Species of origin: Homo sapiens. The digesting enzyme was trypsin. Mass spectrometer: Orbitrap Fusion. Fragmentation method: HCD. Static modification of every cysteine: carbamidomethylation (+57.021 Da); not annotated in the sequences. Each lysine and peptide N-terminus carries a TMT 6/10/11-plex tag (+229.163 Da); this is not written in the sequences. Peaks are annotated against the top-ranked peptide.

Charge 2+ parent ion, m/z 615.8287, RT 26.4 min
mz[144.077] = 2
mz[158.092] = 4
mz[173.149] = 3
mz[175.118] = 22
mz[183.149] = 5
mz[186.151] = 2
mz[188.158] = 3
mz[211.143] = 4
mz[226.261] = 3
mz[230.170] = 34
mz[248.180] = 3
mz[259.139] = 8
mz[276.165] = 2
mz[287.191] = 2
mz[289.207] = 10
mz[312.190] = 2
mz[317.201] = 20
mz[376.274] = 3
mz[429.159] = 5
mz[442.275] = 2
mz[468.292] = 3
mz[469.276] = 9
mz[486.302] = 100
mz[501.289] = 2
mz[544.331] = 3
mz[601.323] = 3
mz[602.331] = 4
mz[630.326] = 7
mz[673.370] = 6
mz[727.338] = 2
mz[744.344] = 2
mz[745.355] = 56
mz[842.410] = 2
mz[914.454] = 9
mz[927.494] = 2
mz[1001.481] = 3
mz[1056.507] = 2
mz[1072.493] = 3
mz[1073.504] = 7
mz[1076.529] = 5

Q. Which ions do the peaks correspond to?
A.
y1	175.118
y2	276.165
y4	486.302
y5	601.323
y8	914.454
b1	317.201
b3	501.289
b4	630.326
b5	745.355
b6	842.410
y1-NH3	158.092
y2-NH3	259.139
y4-H2O	468.292
y4-NH3	469.276
b5-H2O	727.338
a1	289.207
a4	602.331
internal PL-CO	183.149
internal PL	211.143
internal PLT	312.190
internal PSED	429.159
whole tag	230.170

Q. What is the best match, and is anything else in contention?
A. SPSEDPLTR
Estimated probability: 99%
Could also be: none

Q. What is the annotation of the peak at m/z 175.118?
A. m/z 175.118 corresponds to y1, i.e. the last residue (R), charge 1+.

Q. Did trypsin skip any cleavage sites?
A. No missed cleavages.